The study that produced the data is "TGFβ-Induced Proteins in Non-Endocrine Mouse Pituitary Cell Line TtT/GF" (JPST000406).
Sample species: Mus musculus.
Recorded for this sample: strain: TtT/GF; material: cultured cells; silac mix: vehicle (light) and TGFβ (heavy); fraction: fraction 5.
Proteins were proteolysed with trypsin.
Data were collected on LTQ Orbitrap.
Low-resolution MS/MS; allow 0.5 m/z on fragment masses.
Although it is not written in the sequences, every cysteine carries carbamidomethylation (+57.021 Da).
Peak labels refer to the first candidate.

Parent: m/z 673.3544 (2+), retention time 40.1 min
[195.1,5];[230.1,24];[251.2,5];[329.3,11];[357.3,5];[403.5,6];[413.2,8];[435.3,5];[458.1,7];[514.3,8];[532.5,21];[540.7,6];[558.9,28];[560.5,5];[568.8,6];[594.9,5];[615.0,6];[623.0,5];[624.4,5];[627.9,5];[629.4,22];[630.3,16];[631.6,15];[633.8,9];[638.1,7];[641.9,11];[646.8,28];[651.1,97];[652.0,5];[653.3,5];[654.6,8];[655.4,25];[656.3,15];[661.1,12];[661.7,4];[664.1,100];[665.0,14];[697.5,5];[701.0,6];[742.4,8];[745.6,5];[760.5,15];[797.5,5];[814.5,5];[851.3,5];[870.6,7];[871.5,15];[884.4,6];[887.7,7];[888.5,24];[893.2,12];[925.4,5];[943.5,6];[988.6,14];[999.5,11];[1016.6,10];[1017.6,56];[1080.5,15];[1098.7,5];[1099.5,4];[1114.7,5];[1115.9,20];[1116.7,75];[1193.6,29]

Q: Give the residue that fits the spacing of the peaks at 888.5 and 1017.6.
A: The separation is 129.1, consistent with glutamate (E) at residue mass 129.0.

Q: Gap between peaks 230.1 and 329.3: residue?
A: A difference of 99.2 is observed; it matches valine (V), residue mass 99.1.

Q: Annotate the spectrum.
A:
* 532.5 = y4
* 760.5 = y6
* 888.5 = y7
* 1017.6 = y8
* 1116.7 = y9
* 558.9 = y9(2+)
* 623.0 = y10(2+)
* 230.1 = b2
* 329.3 = b3
* 814.5 = b7
* 943.5 = b8
* 1080.5 = b9
* 1193.6 = b10
* 514.3 = y4-H2O
* 742.4 = y6-H2O
* 870.6 = y7-H2O
* 871.5 = y7-NH3
* 999.5 = y8-H2O
* 1098.7 = y9-H2O
* 697.5 = b6-H2O
* 797.5 = b7-NH3
* 664.1 = precursor-H2O(2+)

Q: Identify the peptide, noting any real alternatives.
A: TQVEQEVEHLK[+6.0201]
Estimated confidence: 0.99

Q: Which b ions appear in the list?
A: b2, b3, b7, b8, b9 and b10.

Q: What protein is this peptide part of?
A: Optineurin (Optn, Q8K3K8), residues 144 to 154.

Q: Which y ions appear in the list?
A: y4, y6, y7, y8, y9 and y10.

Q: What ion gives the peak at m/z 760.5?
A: The ion y6 gives the peak at m/z 760.5; it corresponds to the last 6 residues (EVEHLK), charge 1+.